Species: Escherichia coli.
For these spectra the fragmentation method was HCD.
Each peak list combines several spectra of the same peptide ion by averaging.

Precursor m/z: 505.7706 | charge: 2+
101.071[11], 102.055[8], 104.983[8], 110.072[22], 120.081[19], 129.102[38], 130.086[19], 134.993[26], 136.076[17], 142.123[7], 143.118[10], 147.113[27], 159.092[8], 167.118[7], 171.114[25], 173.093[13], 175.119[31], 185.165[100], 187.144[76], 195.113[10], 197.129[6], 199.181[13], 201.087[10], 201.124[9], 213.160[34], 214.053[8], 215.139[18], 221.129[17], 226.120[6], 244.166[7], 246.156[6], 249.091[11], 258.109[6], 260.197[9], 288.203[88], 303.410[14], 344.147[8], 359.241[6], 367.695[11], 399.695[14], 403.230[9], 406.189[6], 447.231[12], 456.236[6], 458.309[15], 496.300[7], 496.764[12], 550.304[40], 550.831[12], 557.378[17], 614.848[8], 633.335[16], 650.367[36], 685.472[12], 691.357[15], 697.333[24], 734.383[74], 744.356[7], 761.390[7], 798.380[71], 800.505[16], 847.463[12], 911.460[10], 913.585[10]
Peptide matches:
#1 VLTM[Oxidation]FDLR (0.99)
Mods: oxidation on M4
Formula: C45H75N11O13S
Theoretical neutral mass: 1009.5267 Da
Share of listed intensity explained: 47%
Bonds covered: 7 of 7
Protein's organism: Escherichia coli
Stretches of unproven order: none
Ions assigned:
* 175.12 = y1 +R
* 288.20 = y2 +L
* 403.23 = y3 +D
* 550.30 = y4 +F
* 697.33 = y5 +M[Oxidation]
* 798.38 = y6 +T
* 399.70 = y6^2
* 911.46 = y7 +L
* 456.24 = y7^2
* 213.16 = b2 +VL
* 633.34 = y5-64
* 734.38 = y6-64
* 367.70 = y6-64^2
* 847.46 = y7-64
* 447.23 = y7-18^2
* 185.17 = a2
* 496.76 = precursor-18^2
* 120.08 = imm. F